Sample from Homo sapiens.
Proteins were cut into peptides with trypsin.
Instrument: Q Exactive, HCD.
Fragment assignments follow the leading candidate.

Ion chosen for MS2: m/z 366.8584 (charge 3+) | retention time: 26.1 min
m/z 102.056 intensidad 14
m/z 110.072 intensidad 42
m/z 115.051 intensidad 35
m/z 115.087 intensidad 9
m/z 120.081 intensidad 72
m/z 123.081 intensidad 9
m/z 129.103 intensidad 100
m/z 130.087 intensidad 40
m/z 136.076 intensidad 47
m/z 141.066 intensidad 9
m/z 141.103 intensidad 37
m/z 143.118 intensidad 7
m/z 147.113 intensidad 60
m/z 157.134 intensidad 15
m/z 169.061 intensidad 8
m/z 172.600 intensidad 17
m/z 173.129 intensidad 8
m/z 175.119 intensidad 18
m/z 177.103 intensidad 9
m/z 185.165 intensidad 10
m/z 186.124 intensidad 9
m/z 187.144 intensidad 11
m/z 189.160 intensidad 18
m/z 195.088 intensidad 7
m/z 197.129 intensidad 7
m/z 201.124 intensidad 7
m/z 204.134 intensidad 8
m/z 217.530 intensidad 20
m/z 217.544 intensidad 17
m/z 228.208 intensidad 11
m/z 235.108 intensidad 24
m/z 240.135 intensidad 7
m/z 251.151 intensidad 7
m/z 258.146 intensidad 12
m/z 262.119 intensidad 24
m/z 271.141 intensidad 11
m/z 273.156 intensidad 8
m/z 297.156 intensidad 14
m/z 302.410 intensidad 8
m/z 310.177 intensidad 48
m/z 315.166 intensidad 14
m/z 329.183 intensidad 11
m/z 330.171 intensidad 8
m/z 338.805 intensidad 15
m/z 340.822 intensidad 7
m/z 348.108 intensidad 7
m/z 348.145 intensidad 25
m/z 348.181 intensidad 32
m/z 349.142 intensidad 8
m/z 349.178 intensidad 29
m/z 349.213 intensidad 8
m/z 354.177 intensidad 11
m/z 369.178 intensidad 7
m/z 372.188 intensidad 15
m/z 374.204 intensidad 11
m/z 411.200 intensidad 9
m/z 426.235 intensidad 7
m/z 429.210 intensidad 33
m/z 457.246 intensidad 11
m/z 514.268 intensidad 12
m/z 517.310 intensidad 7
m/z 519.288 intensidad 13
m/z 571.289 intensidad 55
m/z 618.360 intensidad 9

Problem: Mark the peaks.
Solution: y(1)-H2O (129.103); immonium F (120.081); y(1) (147.113); y(5) (571.289); y(2) (310.177); immonium Y (136.076); y(1)-NH3 (130.087); b(3) (429.210); int(GGF) (262.119); b(2) (372.188); immonium E (102.056); y(4) (514.268); int(GVGG) (271.141); b(2)-H2O (354.177); y(3) (457.246); b(3)-H2O (411.200)

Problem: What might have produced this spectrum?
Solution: K(gg)EGVGGFYK [99%]

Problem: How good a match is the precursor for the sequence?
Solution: Taking 366.8575 as the calculated m/z, the error equals +2.6 ppm.